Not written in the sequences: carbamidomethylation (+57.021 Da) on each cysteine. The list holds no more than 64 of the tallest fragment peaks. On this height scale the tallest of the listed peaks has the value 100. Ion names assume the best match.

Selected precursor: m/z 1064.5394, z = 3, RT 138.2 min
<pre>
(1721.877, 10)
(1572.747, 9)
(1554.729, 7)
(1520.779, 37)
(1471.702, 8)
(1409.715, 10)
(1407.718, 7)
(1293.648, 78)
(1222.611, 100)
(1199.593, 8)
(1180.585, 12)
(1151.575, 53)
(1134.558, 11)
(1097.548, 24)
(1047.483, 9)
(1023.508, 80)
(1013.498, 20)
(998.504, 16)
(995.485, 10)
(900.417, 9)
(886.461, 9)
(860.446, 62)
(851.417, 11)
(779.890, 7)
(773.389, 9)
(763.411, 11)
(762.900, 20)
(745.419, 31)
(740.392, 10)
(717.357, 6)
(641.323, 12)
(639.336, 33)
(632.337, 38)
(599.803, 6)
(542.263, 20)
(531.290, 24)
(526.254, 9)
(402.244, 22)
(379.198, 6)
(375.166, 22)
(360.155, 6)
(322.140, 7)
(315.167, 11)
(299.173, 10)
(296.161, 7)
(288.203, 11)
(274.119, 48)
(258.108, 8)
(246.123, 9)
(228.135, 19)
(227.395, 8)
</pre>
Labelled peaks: 1222.611 -> y10 | 1023.508 -> y8 | 1293.648 -> y11 | 860.446 -> y7 | 1151.575 -> y9 | 274.119 -> b2 | 632.337 -> y5 | 1520.779 -> y13 | 639.336 -> internal PPTTEL | 745.419 -> y6 | 531.290 -> y4 | 375.166 -> b3 | 402.244 -> y3 | 1013.498 -> b9 | 228.135 -> internal NL | 1134.558 -> y9-NH3 | 288.203 -> y2 | 315.167 -> internal TVN | 995.485 -> b9-H2O | 299.173 -> internal NLA | 526.254 -> internal PPTTE | 246.123 -> a2 | 1572.747 -> b14 | 900.417 -> b8 | 1471.702 -> b13 | 1554.729 -> b14-H2O | 296.161 -> internal TPP | 360.155 -> internal PDF
Proposed peptide: SWTPPTTELPDFVTVNLAAQYDLTENLR
Certainty: 99%
Other possibilities: -
Modifications: none; Molecular formula: C144H219N35O47; Precursor mass error: +4.4 ppm; Explained intensity: 76%; Bonds covered: 17 of 27; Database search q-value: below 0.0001; From protein: TonB-dependent receptor (Pden_4382, A1BAA2); Protein positions: 574-601; Residues whose order the peaks leave open: S1-W2, P4-E8, P10-V13, N16-L17, L27-R28

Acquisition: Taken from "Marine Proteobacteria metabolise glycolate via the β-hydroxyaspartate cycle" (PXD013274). The material is from Paracoccus denitrificans PD1222. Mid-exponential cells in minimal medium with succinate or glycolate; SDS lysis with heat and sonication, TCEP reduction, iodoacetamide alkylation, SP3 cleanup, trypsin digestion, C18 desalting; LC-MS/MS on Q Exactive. The sample: strain: PD1222; material: cells; time: mid-exponential phase; extract: SDS lysate, tryptic peptides (SP3). Protease for the digest: trypsin. Mass spectrometer: Q Exactive.